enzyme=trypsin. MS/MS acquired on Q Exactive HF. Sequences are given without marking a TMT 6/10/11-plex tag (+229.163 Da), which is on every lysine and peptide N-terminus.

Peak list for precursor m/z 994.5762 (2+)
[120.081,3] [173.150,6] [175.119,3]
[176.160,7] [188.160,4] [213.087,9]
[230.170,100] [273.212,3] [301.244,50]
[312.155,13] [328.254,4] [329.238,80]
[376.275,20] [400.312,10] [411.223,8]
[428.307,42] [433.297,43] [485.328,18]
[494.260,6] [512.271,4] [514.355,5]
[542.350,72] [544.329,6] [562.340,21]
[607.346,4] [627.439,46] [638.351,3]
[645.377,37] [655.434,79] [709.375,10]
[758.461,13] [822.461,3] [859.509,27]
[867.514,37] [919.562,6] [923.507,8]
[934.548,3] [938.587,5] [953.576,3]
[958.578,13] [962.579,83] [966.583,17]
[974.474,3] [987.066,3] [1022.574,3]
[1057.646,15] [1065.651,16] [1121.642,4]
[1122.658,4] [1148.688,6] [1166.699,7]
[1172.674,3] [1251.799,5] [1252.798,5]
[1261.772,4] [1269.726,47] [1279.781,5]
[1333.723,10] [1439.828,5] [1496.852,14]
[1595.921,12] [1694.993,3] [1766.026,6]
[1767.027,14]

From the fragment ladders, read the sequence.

Charge 2+ and m/z 994.5762 put the neutral mass of the precursor at 1987.138 Da.

The y ladder begins at 19.018 (water plus a proton) and is read from the C-terminus:
y1 376.275: +357.257 = K(+229.16)
y2 433.297: +57.022 = G
y3 562.340: +129.043 = E
y4 709.375: +147.035 = M(+15.99)
y5 822.461: +113.086 = L/I
y6 923.507: +101.046 = T
y7 1022.574: +99.067 = V
y8 1121.642: +99.068 = V
y10 1333.723: +212.081 = a gap that could be D + P
Going from the last y ion to the whole peptide (MH+): 654.42 = a stretch of undetermined residues

b-ion series, N-terminus onward, starting at 1.007 (a proton):
b1 329.238: +328.231 = V with the terminal +229.16
b2 428.307: +99.069 = V
b3 485.328: +57.021 = G
b4 542.350: +57.022 = G
b5 655.434: +113.084 = L/I
b7 867.514: +212.080 = a gap that could be D + P
b8 966.583: +99.069 = V
b9 1065.651: +99.068 = V
b10 1166.699: +101.048 = T
b11 1279.781: +113.082 = L/I

Partial sequence: VVGGL[212.080 Da]VVTLM(ox)EGK. Leu and Ile weigh the same, so both are written L.

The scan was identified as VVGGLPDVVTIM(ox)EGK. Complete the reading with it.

PD weighs 212.080, for the gap of 212.080.
Calculated mass 1987.143 Da; observed 1987.138 Da.

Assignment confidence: very high, 99%
Fragment ions:
- y1, 376.275
- y2, 433.297
- y3, 562.340
- y4, 709.375
- y5, 822.461
- y6, 923.507
- y7, 1022.574
- y8, 1121.642
- y10, 1333.723
- b1, 329.238
- b2, 428.307
- b3, 485.328
- b4, 542.350
- b5, 655.434
- b7, 867.514
- b8, 966.583
- b9, 1065.651
- b10, 1166.699
- b11, 1279.781
- y3-H2O, 544.329
- y4-CH4SO, 645.377
- y5-CH4SO, 758.461
- y6-CH4SO, 859.509
- y7-CH4SO, 958.578
- y8-CH4SO, 1057.646
- y9-CH4SO, 1172.674
- y10-CH4SO, 1269.726
- y12-CH4SO, 1439.828
- y13-CH4SO, 1496.852
- y14-CH4SO, 1595.921
- b10-H2O, 1148.688
- b11-H2O, 1261.772
- a1, 301.244
- a2, 400.312
- a4, 514.355
- a5, 627.439
- a8, 938.587
- precursor-CH4SO 2+, 962.579
- int. PD, 213.087
- int. PDV, 312.155
- int. PDVV, 411.223
- int. PDVVT, 512.271
- intact tag, 230.170